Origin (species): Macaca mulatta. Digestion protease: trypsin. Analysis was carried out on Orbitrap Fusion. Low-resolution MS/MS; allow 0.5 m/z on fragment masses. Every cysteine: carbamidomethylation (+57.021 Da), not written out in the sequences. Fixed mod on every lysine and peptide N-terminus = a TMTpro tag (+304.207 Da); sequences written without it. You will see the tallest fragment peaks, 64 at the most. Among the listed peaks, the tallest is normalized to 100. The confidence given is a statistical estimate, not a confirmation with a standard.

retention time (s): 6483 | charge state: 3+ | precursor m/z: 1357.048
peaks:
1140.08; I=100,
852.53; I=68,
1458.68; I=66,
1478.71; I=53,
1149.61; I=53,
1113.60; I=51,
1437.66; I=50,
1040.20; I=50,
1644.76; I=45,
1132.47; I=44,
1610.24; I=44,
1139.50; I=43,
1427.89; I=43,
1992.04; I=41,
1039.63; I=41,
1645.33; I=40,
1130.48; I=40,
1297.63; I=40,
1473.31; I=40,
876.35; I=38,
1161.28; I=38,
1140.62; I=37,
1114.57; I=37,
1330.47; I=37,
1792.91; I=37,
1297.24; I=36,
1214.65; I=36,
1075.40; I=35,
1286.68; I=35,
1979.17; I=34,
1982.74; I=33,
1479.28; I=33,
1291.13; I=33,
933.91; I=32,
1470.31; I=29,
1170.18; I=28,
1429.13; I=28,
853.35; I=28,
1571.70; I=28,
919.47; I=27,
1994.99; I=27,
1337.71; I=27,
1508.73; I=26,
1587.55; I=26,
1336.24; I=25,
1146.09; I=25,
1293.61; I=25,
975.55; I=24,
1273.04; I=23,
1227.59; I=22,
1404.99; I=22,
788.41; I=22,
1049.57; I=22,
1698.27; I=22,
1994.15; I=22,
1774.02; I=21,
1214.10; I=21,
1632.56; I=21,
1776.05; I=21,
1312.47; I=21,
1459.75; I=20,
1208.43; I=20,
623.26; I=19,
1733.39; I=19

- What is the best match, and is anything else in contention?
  {"KDPEGLFLQDNIVAEFSVDETGQM[+15.9949]SATAK": 0.99}

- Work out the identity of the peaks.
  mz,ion
623.26,y3
852.53,b2
853.35,b2+i
1039.63,b13^2
1075.40,b14^2
1113.60,y8
1114.57,y8+i
1140.08,b15^2
1214.65,y9
1297.24,b18-H2O^2
1337.71,y22^2
1458.68,y11
1459.75,y11+i
1478.71,b21^2
1571.70,b23^2
1644.76,y13
1979.17,b12
1992.04,y16

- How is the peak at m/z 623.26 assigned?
  Peak m/z 623.26 -> y3: the last 3 residues (TAK), charge 1+.

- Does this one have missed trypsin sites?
  1; cleavage was missed after K1.

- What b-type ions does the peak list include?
  b2, b12, b13, b14, b15, b21 and b23.

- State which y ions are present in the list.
  y3, y8, y9, y11, y13, y16 and y22.